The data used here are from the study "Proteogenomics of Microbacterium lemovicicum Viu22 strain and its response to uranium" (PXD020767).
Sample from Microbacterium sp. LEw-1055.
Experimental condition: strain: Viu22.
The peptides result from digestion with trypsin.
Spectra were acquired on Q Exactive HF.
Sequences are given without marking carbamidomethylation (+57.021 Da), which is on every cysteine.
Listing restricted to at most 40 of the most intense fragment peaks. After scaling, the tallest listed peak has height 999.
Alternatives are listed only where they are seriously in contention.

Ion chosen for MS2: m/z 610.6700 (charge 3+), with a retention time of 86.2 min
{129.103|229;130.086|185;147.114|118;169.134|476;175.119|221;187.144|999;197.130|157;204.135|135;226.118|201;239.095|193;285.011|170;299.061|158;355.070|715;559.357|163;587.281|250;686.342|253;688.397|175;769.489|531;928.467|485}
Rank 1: SRVDEVIELTGIGSVAGK
Confidence: 0.90
Modifications: none | Calculated monoisotopic mass: 1828.9894 Da | Precursor mass error: -0.7 ppm | Matched intensity: 31% | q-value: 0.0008
Ion assignments: 928.467 = b8, 686.342 = b6, 587.281 = b5, 129.103 = y1-H2O, 130.086 = y1-NH3, 688.397 = y8, 204.135 = y2, 147.114 = y1